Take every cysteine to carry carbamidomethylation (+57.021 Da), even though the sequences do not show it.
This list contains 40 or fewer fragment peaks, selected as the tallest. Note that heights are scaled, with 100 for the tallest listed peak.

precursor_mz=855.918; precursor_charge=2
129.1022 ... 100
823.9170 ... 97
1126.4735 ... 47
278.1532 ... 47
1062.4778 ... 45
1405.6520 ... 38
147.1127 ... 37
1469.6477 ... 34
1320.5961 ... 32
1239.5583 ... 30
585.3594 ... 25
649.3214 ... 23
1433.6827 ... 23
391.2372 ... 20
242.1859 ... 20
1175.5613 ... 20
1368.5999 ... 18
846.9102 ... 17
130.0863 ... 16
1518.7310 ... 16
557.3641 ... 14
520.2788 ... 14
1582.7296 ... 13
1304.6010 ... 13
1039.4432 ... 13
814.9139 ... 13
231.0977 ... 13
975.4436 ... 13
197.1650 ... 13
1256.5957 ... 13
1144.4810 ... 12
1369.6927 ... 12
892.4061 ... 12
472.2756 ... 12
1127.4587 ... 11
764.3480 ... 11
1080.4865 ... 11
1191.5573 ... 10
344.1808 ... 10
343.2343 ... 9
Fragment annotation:
ion	m/z
y1 +K	147.1127
y2 +M	278.1532
y3 +L	391.2372
y4 +E	520.2788
y5 +E	649.3214
y6 +D	764.3480
y7 +Q	892.4061
y8 +M[Oxidation]	1039.4432
y9 +S	1126.4735
y10 +L	1239.5583
y11 +E	1368.5999
y12 +T	1469.6477
y13 +L	1582.7296
b2 +KL	242.1859
b3 +T	343.2343
b4 +E	472.2756
b5 +L	585.3594
b10	1191.5573
b11 +E	1320.5961
b12 +L	1433.6827
y1-H2O	129.1022
y1-NH3	130.0863
y8-CH4SO	975.4436
y9-CH4SO	1062.4778
y10-CH4SO	1175.5613
y11-CH4SO	1304.6010
y12-CH4SO	1405.6520
y13-CH4SO	1518.7310
b11-CH4SO	1256.5957
a5	557.3641
prec-CH4SO 2+	823.9170
prec-H2O 2+	846.9102
int(TE)	231.0977
int(LTE)	344.1808
Call: KLTELSM[Oxidation]QDEELMK (confidence 99%)
Calculated mass: 1709.8216 Da
Share of listed intensity explained: 92%
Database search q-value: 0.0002
From protein: Mitochondrial import inner membrane translocase subunit Tim10 (TIMM10, P62072)
Protein positions: 68-81
Taxon: Homo sapiens

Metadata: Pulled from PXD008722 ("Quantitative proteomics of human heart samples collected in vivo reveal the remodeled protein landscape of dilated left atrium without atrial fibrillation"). Taxonomy: Homo sapiens. Experimental condition: material: right atrium biopsy; clinical group: mitral valve regurgitation; fraction: 1. The proteins underwent trypsin digestion. Measured on Q Exactive (HCD).